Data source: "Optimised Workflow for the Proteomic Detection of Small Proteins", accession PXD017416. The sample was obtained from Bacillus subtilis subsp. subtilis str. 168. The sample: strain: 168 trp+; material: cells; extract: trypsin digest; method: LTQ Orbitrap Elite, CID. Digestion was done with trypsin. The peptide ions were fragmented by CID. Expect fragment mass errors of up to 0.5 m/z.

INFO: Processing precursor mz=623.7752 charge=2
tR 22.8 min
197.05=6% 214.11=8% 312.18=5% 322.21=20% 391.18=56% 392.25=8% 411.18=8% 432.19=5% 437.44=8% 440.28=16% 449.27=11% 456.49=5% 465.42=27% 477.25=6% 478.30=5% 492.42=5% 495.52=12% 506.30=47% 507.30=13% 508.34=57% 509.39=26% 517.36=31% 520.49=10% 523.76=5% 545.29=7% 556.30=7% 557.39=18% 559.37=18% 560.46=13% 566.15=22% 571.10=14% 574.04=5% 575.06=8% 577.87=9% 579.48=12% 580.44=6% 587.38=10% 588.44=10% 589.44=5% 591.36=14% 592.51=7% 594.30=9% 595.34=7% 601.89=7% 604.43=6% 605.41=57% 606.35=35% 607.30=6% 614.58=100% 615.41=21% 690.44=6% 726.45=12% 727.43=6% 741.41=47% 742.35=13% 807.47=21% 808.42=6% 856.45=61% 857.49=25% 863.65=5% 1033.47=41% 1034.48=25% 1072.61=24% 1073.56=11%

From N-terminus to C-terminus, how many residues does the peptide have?
A total of 10 residues.

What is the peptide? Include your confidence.
1. GRPEWDDSER	almost certain

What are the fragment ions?
197.05 -> b(2)-NH3+, 214.11 -> b(2)+, 391.18 -> y(3)+, 392.25 -> y(3)+ 13C, 440.28 -> b(4)+, 506.30 -> y(4)+, 507.30 -> y(4)+ 13C, 517.36 -> y(8)++, 614.58 -> precursor-H2O++, 741.41 -> b(6)+, 742.35 -> b(6)+ 13C, 807.47 -> y(6)+, 808.42 -> y(6)+ 13C, 856.45 -> b(7)+, 857.49 -> b(7)+ 13C, 1033.47 -> y(8)+, 1034.48 -> y(8)+ 13C, 1072.61 -> b(9)+, 1073.56 -> b(9)+ 13C

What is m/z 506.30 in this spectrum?
The peak at m/z 506.30 comes from y(4)+, that is, the last 4 residues (DSER), charge 1+.